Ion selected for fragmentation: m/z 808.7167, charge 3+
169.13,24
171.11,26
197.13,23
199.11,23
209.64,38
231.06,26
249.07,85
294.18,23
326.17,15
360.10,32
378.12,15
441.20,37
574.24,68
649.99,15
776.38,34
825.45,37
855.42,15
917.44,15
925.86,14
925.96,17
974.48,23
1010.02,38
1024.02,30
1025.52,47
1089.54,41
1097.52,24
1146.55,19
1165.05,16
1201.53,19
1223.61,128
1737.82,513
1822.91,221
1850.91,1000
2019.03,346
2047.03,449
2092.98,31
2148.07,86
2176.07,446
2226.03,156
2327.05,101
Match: PTIVEREPWDGRDGELPVEDD
P(correct): 99%
Competing matches: none found
PTMs: none
Molecular formula: C104H158N28O39
Monoisotopic mass: 2423.1241 Da
Precursor mass error: +1.7 ppm
Explained intensity: 91%
Cleavages seen: 9 of 20
Source protein: Protein disulfide-isomerase A6 (PDIA6, Q15084)
Location: 404-424
Species: Homo sapiens
Observed mass: 2423.128 Da
Peak labels:
y2: 249.07
y3: 378.12
y5: 574.24
y11: 1201.53
y19: 2226.03
b2: 199.11
b7: 825.45
b10: 1223.61
b13++: 776.38
b15: 1737.82
b16: 1850.91
b16++: 925.96
b17++: 974.48
b18: 2047.03
b18++: 1024.02
b19: 2176.07
y2-H2O: 231.06
y3-H2O: 360.10
b3-H2O: 294.18
b16-NH3++: 917.44
a2: 171.11
a16: 1822.91
a18: 2019.03
a19: 2148.07
int PV-CO: 169.13
int PV: 197.13
int PVE: 326.17
int PVED: 441.20

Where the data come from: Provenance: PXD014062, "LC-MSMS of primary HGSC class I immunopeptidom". Organism of origin: Homo sapiens. Sample conditions: material: ovarian tumor tissue; clinical group: high-grade serous ovarian carcinoma; extract: MHC class I immunoprecipitated peptides (W6/32). Undigested sample; no protease applied. Tandem mass spectra were obtained on Q Exactive HF.